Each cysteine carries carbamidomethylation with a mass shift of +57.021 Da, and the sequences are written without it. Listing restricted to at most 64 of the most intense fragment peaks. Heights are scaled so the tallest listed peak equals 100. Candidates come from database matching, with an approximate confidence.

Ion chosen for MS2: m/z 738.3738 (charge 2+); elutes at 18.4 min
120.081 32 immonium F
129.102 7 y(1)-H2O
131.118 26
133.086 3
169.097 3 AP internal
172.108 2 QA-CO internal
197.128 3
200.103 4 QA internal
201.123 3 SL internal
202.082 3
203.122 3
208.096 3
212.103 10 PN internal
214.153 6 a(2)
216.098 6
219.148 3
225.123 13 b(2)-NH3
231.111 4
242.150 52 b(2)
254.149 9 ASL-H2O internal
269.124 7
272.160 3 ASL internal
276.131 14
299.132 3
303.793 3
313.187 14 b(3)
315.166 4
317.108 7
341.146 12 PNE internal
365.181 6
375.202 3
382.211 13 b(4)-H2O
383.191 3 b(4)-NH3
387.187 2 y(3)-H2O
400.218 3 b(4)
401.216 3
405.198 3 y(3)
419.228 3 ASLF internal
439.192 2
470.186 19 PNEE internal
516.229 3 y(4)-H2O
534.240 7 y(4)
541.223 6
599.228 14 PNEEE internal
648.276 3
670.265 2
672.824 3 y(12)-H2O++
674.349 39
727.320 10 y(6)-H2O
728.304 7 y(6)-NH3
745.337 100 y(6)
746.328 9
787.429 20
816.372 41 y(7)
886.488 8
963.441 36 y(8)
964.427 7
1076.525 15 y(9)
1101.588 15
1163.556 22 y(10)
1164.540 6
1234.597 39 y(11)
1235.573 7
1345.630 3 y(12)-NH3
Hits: {"IQASLFAPNEEEK": "99%"}
Modifications: none
Chemical formula: C65H102N16O23
Calculated mass: 1474.7304 Da
Precursor error: +1.8 ppm
Bonds covered: 8 of 12
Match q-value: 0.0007
Observed mass: 1474.733 Da
Order not fixed by the main ion series: I1-Q2, P8-N9, E11-K13

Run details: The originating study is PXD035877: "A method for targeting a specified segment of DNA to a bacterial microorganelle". Organism of origin: Escherichia coli. Protein cleavage by trypsin. Precursors were fragmented using HCD.